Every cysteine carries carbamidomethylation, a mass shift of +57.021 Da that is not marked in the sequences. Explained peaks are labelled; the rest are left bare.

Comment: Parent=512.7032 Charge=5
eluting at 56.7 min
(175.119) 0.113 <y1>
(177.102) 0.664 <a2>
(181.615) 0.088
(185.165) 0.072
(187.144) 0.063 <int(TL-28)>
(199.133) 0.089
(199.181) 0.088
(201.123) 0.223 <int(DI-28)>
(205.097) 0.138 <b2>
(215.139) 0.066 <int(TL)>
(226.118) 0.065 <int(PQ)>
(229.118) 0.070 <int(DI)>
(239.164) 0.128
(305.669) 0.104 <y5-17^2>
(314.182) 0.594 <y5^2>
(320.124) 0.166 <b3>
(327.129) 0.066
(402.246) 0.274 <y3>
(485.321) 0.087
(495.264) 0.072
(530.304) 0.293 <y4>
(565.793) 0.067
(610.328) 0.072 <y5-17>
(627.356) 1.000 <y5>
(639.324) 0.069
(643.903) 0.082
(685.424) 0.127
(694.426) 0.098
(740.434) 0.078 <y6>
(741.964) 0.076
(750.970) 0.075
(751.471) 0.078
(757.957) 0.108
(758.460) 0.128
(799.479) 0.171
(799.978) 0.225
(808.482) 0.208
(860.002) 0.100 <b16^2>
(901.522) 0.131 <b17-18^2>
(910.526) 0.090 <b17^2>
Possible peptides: {"GFDIANVHAKVRILIATLPQNLR": "90%"}
Formula: C116H195N35O30; Monoisotopic mass: 2558.4809 Da; Error: -0.5 ppm; Matched intensity: 66%; Source protein: Interleukin enhancer-binding factor 2 homolog (CG5641, Q9VG73); Taxon: Drosophila melanogaster; Residues the ladder does not order: G1-F2, I4-A16, N21-L22

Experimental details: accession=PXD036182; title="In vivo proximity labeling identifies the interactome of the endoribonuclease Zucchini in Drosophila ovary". In terms of species, the sample is from Drosophila melanogaster. Recorded for this sample: material: ovary; genotype: transgenic Zucchini-TurboID; treatment: bait: Zucchini-TurboID; extract: streptavidin-enriched biotinylated peptides. Proteins were digested with trypsin. Run on Orbitrap Eclipse, fragmented with HCD.